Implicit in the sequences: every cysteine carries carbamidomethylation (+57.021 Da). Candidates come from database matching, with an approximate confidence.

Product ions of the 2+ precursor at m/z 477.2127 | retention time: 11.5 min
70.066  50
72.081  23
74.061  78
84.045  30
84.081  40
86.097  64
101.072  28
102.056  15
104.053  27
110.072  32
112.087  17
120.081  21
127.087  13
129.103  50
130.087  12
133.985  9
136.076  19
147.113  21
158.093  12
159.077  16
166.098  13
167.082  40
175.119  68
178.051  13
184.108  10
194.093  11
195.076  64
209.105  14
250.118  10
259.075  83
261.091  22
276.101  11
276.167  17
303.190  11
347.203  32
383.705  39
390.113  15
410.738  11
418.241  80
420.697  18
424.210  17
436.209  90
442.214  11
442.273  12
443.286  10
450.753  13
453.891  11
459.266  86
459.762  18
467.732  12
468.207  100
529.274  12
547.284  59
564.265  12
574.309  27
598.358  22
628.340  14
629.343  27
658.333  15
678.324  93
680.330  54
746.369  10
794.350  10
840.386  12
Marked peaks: 175.119 -> y1 +R, 276.167 -> y2 +T, 347.203 -> y3 +A, 418.241 -> y4 +A, 547.284 -> y5 +E, 678.324 -> y6 +M, 276.101 -> b2 +QM(+15.99), 158.093 -> y1-NH3, 529.274 -> y5-H2O, 259.075 -> b2-NH3, 390.113 -> b3-NH3, 101.072 -> a1, 468.207 -> prec-H2O++, 74.061 -> Imm-T, 84.045 -> Imm-E-H2O, 102.056 -> Imm-E, 104.053 -> Imm-M, 112.087 -> Imm-R-NH3
Assignment: QM(+15.99)MEAATR (prob. 99%)
Mods: oxidation on M2
Theoretical neutral mass: 952.4106 Da
Precursor error: +0.2 ppm
Explained intensity: 41%
Bonds covered: 6 of 7
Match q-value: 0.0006
Protein match: U4/U6 small nuclear ribonucleoprotein Prp3 (PRPF3, O43395)
Protein positions: 144-151
Protein's organism: Homo sapiens

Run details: The sample originates from Homo sapiens. The sample: treatment: bait: biotinylated LINC00955 RNA probe. The proteins were cleaved with trypsin. Spectra were acquired by HCD fragmentation; the instrument was Q Exactive HF.